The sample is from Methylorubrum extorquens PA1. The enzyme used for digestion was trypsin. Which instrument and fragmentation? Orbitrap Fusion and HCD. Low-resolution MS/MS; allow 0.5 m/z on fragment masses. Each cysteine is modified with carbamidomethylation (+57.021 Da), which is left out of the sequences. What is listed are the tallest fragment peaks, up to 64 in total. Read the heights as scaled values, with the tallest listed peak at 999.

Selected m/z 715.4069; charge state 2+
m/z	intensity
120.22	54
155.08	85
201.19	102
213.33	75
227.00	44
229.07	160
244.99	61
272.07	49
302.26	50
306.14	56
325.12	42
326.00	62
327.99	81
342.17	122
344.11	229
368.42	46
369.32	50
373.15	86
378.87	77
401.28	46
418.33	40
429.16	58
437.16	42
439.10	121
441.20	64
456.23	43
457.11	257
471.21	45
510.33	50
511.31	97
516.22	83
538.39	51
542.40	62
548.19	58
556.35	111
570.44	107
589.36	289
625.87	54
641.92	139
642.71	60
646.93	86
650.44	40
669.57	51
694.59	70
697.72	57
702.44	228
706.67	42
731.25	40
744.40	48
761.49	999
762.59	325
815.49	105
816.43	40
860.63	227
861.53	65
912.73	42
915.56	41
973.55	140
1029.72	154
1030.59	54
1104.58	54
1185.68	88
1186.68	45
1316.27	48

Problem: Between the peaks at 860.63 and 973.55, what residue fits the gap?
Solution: The difference is 112.92, which corresponds to leucine or isoleucine (L/I), residue mass 113.08.

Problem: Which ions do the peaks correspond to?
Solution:
- 120.22: imm(F)
- 201.19: a2
- 229.07: b2
- 326.00: b3-H2O
- 344.11: b3
- 439.10: b4-H2O
- 457.11: b4
- 542.40: a5
- 570.44: b5
- 744.40: y7-NH3
- 761.49: y7
- 762.59: y7+i
- 860.63: y8
- 861.53: y8+i
- 973.55: y9

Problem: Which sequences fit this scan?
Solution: LDDLLVPAFATVR
Est. probability: 0.99